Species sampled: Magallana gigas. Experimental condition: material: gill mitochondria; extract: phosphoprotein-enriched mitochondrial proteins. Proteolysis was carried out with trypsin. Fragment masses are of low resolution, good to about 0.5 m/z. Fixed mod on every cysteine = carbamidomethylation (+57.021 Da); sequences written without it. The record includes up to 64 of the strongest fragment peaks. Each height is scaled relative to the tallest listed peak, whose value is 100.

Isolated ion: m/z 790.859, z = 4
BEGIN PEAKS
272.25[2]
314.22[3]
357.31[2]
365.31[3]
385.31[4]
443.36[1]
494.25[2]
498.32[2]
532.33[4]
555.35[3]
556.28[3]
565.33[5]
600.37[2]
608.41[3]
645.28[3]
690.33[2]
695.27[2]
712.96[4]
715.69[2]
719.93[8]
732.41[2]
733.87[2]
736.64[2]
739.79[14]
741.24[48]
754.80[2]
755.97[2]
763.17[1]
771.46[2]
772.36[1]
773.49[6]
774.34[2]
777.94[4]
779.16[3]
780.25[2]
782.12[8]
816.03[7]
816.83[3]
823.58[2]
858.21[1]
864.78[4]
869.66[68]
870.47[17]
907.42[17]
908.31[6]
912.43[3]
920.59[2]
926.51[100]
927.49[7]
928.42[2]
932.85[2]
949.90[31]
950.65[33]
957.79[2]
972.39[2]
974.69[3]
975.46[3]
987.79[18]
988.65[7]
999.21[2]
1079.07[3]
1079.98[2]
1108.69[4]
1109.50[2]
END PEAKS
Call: AELAGICDDPSEEKPAKENEASSAENGDVK - 90%
Modifications: only the fixed ones
Bonds covered: 8 of 29
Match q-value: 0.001
Fragment annotation:
y5: 532.33
y16^2: 823.58
y21^2: 1108.69
y24^3: 869.66
y25^3: 907.42
y26^3: 926.51
y27^3: 949.90
y28^3: 987.79
b3: 314.22
b4: 385.31
b6: 555.35
y21^3 or y14^2: 739.79